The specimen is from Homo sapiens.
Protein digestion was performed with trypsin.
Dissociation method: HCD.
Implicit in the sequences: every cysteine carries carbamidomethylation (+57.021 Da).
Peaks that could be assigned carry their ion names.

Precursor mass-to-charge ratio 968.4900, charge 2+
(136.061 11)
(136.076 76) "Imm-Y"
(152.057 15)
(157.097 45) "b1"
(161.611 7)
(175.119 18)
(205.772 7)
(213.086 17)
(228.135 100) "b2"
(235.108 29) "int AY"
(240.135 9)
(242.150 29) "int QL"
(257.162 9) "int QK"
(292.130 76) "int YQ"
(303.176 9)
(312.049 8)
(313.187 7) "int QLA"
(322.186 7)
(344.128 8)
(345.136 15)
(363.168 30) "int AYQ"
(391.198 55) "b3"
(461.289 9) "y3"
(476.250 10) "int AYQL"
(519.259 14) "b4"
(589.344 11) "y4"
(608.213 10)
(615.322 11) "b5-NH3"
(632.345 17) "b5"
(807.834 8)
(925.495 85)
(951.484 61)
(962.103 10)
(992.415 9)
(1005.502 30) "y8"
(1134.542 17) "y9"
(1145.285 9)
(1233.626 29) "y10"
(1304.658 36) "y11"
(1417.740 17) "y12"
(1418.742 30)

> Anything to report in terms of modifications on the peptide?
Yes, the peptide has carbamylation on the N-terminus.

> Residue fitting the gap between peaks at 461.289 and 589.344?
The difference is 128.055, which corresponds to glutamine (Q), residue mass 128.059.

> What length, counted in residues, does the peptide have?
A total of 16 residues.

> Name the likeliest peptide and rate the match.
[+43.0058]-IAYQLAVEAESEQKWK
Match confidence: almost certain